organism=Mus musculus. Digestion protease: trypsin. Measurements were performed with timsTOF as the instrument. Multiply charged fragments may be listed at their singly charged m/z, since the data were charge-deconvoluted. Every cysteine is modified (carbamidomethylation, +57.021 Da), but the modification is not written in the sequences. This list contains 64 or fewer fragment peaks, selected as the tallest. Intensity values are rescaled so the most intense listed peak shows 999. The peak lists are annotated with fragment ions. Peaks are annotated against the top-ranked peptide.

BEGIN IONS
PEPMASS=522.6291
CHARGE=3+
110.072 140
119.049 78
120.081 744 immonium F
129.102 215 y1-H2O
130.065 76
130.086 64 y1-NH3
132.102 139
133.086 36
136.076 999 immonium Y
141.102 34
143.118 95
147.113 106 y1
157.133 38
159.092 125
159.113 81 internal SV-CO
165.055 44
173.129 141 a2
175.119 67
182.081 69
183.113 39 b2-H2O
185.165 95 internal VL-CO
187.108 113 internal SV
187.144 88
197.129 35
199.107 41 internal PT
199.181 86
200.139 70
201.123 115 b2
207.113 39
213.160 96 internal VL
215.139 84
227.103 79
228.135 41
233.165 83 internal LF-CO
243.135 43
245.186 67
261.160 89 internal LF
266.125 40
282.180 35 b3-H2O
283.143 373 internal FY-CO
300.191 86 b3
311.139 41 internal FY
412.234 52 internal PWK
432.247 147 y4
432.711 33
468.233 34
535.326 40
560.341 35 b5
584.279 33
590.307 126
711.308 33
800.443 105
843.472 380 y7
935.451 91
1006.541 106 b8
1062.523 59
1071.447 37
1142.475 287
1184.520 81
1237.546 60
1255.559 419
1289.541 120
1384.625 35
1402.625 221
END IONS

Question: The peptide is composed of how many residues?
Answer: 13 residues long.

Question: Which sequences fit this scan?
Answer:
  LSVLFYPWKPTSK (prob. 0.99)

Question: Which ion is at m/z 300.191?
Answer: m/z 300.191 is identified as b3, representing the first 3 residues (LSV), charge 1+.

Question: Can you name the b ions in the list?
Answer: b2, b3, b5 and b8.

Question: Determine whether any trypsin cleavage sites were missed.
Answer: Zero missed sites.